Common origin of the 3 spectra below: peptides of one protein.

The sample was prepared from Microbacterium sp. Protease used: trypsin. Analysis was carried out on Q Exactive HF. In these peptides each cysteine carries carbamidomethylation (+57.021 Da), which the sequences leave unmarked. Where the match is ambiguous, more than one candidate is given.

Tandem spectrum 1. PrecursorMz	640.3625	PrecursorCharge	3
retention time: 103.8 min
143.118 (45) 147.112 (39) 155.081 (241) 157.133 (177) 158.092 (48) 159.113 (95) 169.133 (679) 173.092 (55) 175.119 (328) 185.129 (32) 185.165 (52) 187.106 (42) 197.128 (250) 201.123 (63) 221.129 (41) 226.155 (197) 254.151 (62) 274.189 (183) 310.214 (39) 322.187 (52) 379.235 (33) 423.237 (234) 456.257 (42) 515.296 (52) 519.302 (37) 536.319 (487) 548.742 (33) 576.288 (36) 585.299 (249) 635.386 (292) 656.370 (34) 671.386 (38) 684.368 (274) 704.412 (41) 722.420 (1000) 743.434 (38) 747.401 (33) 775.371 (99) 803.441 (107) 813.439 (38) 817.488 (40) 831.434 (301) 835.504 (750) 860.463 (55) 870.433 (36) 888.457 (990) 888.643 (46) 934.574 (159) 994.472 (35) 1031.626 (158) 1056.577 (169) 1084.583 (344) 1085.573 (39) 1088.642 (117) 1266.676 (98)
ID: IARDEVFGPVLSVLTFR (confidence 0.99)
Assignments: 155.081 -> int GP, 157.133 -> a2, 158.092 -> y1-17, 159.113 -> int SV-28, 169.133 -> int PV-28, 175.119 -> y1, 185.129 -> b2, 187.106 -> int SV, 197.128 -> int PV, 201.123 -> int LS, 254.151 -> int GPV, 310.214 -> int PVL, 322.187 -> y2, 423.237 -> y3, 456.257 -> b4, 536.319 -> y4, 585.299 -> b5, 635.386 -> y5, 656.370 -> a6, 684.368 -> b6, 704.412 -> y6-18, 722.420 -> y6, 803.441 -> a7, 817.488 -> y7-18, 831.434 -> b7, 835.504 -> y7, 860.463 -> a8, 888.457 -> b8, 934.574 -> y8, 1031.626 -> y9, 1056.577 -> a10, 1084.583 -> b10, 1088.642 -> y10, 1266.676 -> b12-18

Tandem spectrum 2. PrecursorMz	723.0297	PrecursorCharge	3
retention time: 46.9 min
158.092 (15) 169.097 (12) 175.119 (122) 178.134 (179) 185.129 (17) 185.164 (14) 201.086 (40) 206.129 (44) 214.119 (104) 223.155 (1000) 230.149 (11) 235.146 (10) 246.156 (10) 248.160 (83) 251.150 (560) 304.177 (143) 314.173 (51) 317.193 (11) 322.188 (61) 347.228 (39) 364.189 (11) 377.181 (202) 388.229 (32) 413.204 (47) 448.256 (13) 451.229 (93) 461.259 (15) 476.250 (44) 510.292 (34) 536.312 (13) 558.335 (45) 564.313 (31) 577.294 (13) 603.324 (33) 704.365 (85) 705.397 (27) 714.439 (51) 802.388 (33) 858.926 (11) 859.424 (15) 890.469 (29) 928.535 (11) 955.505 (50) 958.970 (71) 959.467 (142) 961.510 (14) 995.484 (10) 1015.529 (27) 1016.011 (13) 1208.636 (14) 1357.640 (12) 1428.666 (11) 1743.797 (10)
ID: HIAEIASASDEDVDRAVAAAR (confidence 0.99)
Assignments: 158.092 -> y1-17, 175.119 -> y1, 185.129 -> int IA, 201.086 -> int AE, 214.119 -> int AAA, 223.155 -> a2, 246.156 -> y2, 251.150 -> b2, 304.177 -> b3-18, 314.173 -> int IAE, 317.193 -> y3, 322.188 -> b3, 388.229 -> y4, 451.229 -> b4, 558.335 -> y6, 564.313 -> b5, 704.365 -> b7-18, 714.439 -> y7, 802.388 -> y16^2, 858.926 -> y17^2, 859.424 -> y17^2 iso1, 928.535 -> y9, 958.970 -> y19^2, 959.467 -> y19^2 iso1, 995.484 -> b10, 1357.640 -> y13-17, 1428.666 -> y14-17

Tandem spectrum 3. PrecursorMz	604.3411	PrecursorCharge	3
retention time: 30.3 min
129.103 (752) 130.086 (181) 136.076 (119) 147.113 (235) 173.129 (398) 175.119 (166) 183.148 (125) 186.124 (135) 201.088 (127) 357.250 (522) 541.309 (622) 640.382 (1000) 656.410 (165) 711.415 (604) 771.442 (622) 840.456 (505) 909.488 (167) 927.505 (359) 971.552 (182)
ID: ARELAVAESLDNGKPIK (confidence 0.99)
Assignments: 129.103 -> y1-18, 130.086 -> y1-17, 147.113 -> y1, 186.124 -> int GK, 201.088 -> int AE, 357.250 -> y3, 541.309 -> b5, 640.382 -> b6, 656.410 -> y6, 711.415 -> b7, 771.442 -> y7, 840.456 -> b8, 909.488 -> b9-18, 971.552 -> y9

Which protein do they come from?
Aldehyde dehydrogenase family protein (NMQ05_07535, A0ACD4BA85, Microbacterium maritypicum).

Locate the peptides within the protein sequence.
HIAEIASASDEDVDRAVAAAR (48-68), ARELAVAESLDNGKPIK (98-114), IARDEVFGPVLSVLTFR (384-400).

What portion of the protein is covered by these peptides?
Together they cover 55 out of 480 residues (11%).